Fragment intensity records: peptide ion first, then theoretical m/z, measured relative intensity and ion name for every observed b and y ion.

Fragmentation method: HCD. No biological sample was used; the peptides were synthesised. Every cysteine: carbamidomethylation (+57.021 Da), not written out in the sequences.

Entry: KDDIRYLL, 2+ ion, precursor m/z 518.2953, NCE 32
132.102 (9) y1
244.129 (6) b2
245.186 (3) y2
314.674 (3) b5^2
359.156 (7) b3
396.206 (4) b6^2
452.748 (12) b7^2
472.240 (1) b4
564.350 (12) y4
628.341 (3) b5
677.434 (61) y5
791.405 (4) b6
792.461 (39) y6
904.489 (4) b7
907.488 (100) y7

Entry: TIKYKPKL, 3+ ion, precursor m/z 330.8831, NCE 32
132.102 (15) y1
179.128 (5) y3^2
215.139 (7) b2
260.197 (37) y2
357.250 (100) y3
388.755 (16) y6^2
445.297 (2) y7^2
485.345 (17) y4
506.297 (3) b4
648.408 (26) y5
776.503 (11) y6

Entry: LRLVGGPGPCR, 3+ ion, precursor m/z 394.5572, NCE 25
175.119 (5) y1
216.605 (15) y3^2
245.116 (1) y4^2
270.192 (3) b2
293.642 (68) y5^2
298.698 (2) b6^2
322.153 (5) y6^2
335.150 (4) y2
347.224 (1) b7^2
383.277 (4) b3
432.202 (54) y3
482.345 (6) b4
489.224 (64) y4
534.790 (2) y10^2
539.366 (10) b5
586.277 (14) y5
596.388 (100) b6
643.298 (2) y6
700.320 (4) y7
750.462 (6) b8

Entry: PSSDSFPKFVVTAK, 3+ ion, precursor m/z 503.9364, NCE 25
147.113 (10) y1
185.092 (14) b2
218.150 (5) y2
319.198 (5) y3
387.151 (19) b4
445.279 (29) y8^2
474.183 (5) b5
517.334 (5) y5
562.329 (33) y10^2
621.251 (10) b6
663.359 (43) y12^2
664.403 (14) y6
706.875 (100) y13^2
889.551 (10) y8

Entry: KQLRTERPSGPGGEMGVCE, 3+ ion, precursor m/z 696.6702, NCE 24
148.060 (10) y1
308.091 (48) y2
407.159 (2) y3
464.181 (1) y4
595.221 (1) y5
747.395 (8) b14^2
812.915 (11) b15^2
841.426 (26) b16^2
890.960 (100) b17^2
970.975 (7) b18^2
980.454 (2) y18^2

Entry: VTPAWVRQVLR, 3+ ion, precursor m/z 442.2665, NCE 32
175.119 (10) y1
201.123 (10) b2
385.753 (2) y6^2
478.793 (20) y7^2
514.312 (34) y8^2
515.330 (4) y4
562.838 (100) y9^2
613.362 (7) y10^2

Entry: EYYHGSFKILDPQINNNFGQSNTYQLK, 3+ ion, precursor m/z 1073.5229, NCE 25
147.113 (8) y1
260.197 (14) y2
293.113 (6) b2
388.255 (14) y3
551.319 (11) y4
593.235 (14) b4
619.814 (3) b10^2
650.257 (3) b5
652.366 (8) y5
677.327 (19) b11^2
707.341 (3) y12^2
737.289 (6) b6
764.363 (6) y13^2
766.409 (8) y6
789.883 (22) b13^2
820.905 (6) y14^2
846.425 (28) b14^2
853.441 (25) y7
884.357 (6) b7
903.446 (11) b15^2
933.461 (100) y16^2
960.468 (11) b16^2
981.500 (8) y8
990.974 (8) y17^2
1012.452 (6) b8
1017.489 (14) b17^2
1038.521 (50) y9
1091.024 (14) b18^2
1119.534 (3) b19^2
1125.536 (6) b9
1183.564 (6) b20^2
1185.590 (22) y10
1238.620 (11) b10
1299.633 (14) y11
1313.667 (11) y23^2
1353.647 (58) b11
1382.196 (3) y24^2
1413.676 (11) y12
1527.719 (19) y13
1536.728 (3) b26^2
1578.759 (3) b13
1640.803 (6) y14
1865.914 (6) y16

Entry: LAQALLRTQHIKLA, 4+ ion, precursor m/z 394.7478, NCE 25
185.128 (21) b2
203.139 (7) y2
291.192 (5) y5^2
313.187 (2) b3
331.234 (15) y3
384.224 (2) b4
398.256 (4) y10^3
421.935 (13) y11^3
444.318 (6) y4
458.617 (67) b12^3
464.621 (11) y12^3
483.796 (6) y8^2
488.300 (40) y13^3
540.338 (19) y9^2
566.833 (2) b10^2
581.377 (4) y5
596.880 (31) y10^2
632.398 (100) y11^2
687.422 (2) b12^2
696.428 (6) y12^2